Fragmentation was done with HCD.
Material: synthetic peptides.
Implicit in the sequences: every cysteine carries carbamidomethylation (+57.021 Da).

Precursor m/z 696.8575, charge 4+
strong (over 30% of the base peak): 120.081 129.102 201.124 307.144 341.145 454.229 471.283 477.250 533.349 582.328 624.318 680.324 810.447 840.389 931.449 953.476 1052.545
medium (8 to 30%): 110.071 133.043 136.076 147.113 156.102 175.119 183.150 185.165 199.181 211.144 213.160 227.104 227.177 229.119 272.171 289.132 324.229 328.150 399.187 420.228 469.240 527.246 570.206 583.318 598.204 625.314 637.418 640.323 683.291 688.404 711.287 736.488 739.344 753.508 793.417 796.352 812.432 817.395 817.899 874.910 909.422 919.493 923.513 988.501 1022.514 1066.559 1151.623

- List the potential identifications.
  DLKPENILLDCQGHVVLTDFGLCK
ID confidence: 99%

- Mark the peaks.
  147.113 -> y1 +K, 307.144 -> y2 +C, 420.228 -> y3 +L, 477.250 -> y4 +G, 624.318 -> y5 +F, 739.344 -> y6 +D, 840.389 -> y7 +T, 953.476 -> y8 +L, 1052.545 -> y9 +V, 874.910 -> y15^2, 931.449 -> y16^2 +L, 229.119 -> b2 +DL, 923.513 -> b8, 1151.623 -> b10 +LD, 129.102 -> y1-18, 289.132 -> y2-18, 680.324 -> b6-17, 793.417 -> b7-17, 201.124 -> a2, 185.165 -> internal-VL-28, 199.181 -> internal-IL-28, 213.160 -> internal-VL, 227.104 -> internal-PE, 227.177 -> internal-IL, 341.145 -> internal-PEN, 454.229 -> internal-PENI, 469.240 -> internal-KPEN, 110.071 -> imm(H), 120.081 -> imm(F), 133.043 -> imm(C(cam))

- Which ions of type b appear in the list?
  b2, b8 and b10.

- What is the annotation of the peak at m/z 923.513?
  The ion observed at m/z 923.513 is b8. It represents the first 8 residues (DLKPENIL), charge 1+.